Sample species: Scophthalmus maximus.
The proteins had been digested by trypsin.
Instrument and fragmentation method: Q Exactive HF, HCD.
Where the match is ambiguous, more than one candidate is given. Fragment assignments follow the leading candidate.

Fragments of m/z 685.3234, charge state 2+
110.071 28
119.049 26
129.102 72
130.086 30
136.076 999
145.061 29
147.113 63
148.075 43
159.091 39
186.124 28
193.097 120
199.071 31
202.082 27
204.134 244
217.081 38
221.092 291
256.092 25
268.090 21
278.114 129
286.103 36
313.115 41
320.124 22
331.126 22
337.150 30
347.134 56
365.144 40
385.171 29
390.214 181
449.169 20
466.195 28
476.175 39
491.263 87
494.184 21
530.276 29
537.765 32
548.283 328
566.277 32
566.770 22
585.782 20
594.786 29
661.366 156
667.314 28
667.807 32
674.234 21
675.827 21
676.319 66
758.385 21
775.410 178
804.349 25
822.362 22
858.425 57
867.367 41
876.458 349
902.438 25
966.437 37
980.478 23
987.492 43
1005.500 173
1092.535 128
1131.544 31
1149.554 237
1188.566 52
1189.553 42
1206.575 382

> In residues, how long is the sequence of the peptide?
Residues: 13.

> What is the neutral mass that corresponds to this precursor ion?
It is 1368.632 Da, since (m/z − 1.00728) × 2 gives that value.

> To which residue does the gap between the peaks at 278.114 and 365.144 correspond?
The residue mass of serine (S) is 87.032, which matches the gap of 87.030.

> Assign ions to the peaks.
147.113 y1
204.134 y2
390.214 y3
491.263 y4
548.283 y5
661.366 y6
775.410 y7
876.458 y8
1005.500 y9
1092.535 y10
1149.554 y11
1206.575 y12
221.092 b2
278.114 b3
365.144 b4
494.184 b5
822.362 b8
129.102 y1-18
130.086 y1-17
186.124 y2-18
530.276 y5-18
758.385 y7-17
987.492 y9-18
537.765 y10-18(2+)
1131.544 y11-18
566.277 y11-18(2+)
566.770 y11-17(2+)
1188.566 y12-18
1189.553 y12-17
594.786 y12-18(2+)
347.134 b4-18
476.175 b5-18
804.349 b8-18
193.097 a2
337.150 a4
466.195 a5
676.319 p-18(2+)
145.061 internal-GS
199.071 internal-SE-18
202.082 internal-GGS
217.081 internal-SE
331.126 internal-GGSE
136.076 Imm-Y
159.091 Imm-W

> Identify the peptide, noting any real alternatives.
YGGSETNLGTWGK
Certainty: 99%

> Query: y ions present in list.
y1, y2, y3, y4, y5, y6, y7, y8, y9, y10, y11 and y12.

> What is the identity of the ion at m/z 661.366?
The signal at m/z 661.366 corresponds to y6, namely the last 6 residues (LGTWGK), charge 1+.

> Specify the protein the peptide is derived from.
Phosphodiesterase (SMAX5B_020924, A0A2U9CXA0), residues 1088 to 1100; number of other genes with the same peptide: 2.

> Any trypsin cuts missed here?
No missed sites.